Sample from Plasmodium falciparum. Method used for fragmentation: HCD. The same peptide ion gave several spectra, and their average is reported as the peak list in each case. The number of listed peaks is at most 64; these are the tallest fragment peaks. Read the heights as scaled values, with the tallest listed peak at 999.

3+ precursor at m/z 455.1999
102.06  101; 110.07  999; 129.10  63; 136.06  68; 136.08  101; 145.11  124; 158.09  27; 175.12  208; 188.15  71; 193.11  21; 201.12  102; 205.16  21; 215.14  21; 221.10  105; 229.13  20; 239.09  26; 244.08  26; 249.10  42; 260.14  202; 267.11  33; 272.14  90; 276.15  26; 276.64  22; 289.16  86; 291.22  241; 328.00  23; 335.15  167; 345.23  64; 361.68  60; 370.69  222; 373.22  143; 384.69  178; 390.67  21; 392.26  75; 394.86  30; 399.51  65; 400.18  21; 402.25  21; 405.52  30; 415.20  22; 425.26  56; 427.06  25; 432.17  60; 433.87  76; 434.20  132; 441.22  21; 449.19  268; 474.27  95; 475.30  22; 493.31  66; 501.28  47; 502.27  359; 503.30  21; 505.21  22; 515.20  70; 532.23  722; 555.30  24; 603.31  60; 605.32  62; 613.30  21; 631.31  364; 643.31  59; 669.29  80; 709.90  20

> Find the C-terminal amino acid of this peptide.
Arginine (R)

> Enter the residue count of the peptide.
9 residues in total.

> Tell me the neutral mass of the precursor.
1362.578 Da, the result of (m/z minus 1.00728) times 3.

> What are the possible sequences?
[+144.1021]-DLEEHM[+15.9949]C[+57.0215]NR - 99%

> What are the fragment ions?
m/z 175.12: y1
m/z 289.16: y2
m/z 449.19: y3
m/z 260.14: b1
m/z 373.22: b2
m/z 502.27: b3
m/z 631.31: b4
m/z 384.69: b5^2
m/z 158.09: y1-NH3
m/z 272.14: y2-NH3
m/z 432.17: y3-NH3
m/z 532.23: y4-CH4SO
m/z 669.29: y5-CH4SO
m/z 613.30: b4-H2O
m/z 345.23: a2
m/z 474.27: a3
m/z 603.31: a4
m/z 433.87: precursor-CH4SO^3
m/z 249.10: internal EH-H2O
m/z 267.11: internal EH
m/z 102.06: imm(E)
m/z 110.07: imm(H)
m/z 145.11: whole tag